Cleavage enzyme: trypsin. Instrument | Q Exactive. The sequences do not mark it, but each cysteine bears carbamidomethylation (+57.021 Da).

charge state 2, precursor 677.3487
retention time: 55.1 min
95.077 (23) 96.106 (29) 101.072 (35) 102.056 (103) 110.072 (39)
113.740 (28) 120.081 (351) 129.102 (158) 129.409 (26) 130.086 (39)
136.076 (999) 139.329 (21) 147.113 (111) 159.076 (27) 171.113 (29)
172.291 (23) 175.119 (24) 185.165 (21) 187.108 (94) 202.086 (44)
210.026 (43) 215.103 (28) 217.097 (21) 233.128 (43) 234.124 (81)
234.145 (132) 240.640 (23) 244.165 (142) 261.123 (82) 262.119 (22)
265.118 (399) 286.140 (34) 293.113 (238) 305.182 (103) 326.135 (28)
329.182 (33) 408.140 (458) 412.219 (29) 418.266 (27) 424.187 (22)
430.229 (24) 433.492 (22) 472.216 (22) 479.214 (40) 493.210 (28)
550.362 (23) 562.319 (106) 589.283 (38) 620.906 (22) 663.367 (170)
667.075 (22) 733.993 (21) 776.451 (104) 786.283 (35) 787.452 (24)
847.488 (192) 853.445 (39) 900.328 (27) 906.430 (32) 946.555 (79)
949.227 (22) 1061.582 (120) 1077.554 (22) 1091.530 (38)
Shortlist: {"YEDVALTGSIASK": "99%"}
Modified residues: none | Theoretical neutral mass: 1352.6824 Da | Error: +0.4 ppm | Share of listed intensity explained: 69% | Backbone bonds with an ion: 10 of 12 | Precursor neutral mass: 1352.683 Da
Fragment ions: 102.056: imm. E, 129.102: y1-H2O, 130.086: y1-NH3, 136.076: imm. Y, 147.113: y1, 159.076: int. TG, 171.113: int. VA, 187.108: int. DV-CO, 215.103: int. DV, 234.145: y2, 265.118: a2, 286.140: int. DVA, 293.113: b2, 305.182: y3, 329.182: int. GSIA, 408.140: b3, 418.266: y4, 562.319: y6, 663.367: y7, 776.451: y8, 847.488: y9, 946.555: y10, 1061.582: y11